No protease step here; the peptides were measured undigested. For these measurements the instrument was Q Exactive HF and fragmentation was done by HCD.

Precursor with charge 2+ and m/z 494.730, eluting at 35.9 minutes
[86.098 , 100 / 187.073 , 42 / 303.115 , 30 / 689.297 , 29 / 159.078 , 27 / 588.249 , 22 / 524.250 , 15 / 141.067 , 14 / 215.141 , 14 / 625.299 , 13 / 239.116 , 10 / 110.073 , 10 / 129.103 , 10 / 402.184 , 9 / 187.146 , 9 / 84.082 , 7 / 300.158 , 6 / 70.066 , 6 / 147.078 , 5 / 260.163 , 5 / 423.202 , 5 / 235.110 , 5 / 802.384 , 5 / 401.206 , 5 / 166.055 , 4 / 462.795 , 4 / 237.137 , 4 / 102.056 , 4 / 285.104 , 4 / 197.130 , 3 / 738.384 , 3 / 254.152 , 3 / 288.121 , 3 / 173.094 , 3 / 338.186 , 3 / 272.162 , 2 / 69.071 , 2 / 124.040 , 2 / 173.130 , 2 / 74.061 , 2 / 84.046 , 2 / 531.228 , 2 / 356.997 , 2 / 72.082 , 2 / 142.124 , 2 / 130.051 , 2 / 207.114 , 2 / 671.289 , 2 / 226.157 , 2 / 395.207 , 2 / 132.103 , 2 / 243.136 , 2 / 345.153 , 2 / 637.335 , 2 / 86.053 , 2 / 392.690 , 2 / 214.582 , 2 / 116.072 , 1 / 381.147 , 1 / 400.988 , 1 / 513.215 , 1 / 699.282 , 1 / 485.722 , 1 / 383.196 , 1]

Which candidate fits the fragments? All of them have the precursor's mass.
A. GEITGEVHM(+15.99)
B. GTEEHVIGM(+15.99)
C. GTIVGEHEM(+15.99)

Pick A, GEITGEVHM(+15.99). Matches (b and y ions) = 11 for A, 3 for B and 3 for C.

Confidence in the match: 0.99
Peaks accounted for: immonium L/I (86.10) | b(2) (187.07) | y(2) (303.12) | y(6) (689.30) | a(2) (159.08) | y(5) (588.25) | y(5)-CH4SO (524.25) | int IT (215.14) | y(6)-CH4SO (625.30) | y(2)-CH4SO (239.12) | immonium H (110.07) | y(3) (402.18) | int IT-CO (187.15) | b(3) (300.16) | int GEVH (423.20) | y(7) (802.38) | b(4) (401.21) | y(1) (166.06) | int VH (237.14) | immonium E (102.06) | y(2)-H2O (285.10) | int IT-H2O (197.13) | y(7)-CH4SO (738.38) | int TGE (288.12) | y(3)-CH4SO (338.19) | a(3) (272.16) | immonium T (74.06) | immonium E-H2O (84.05) | y(4) (531.23) | immonium V (72.08) | y(6)-H2O (671.29) | int EI (243.14) | y(6)^2 (345.15) | y(7)-H2O^2 (392.69) | y(4)-H2O (513.22) | parent-H2O^2 (485.72) | b(4)-H2O (383.20)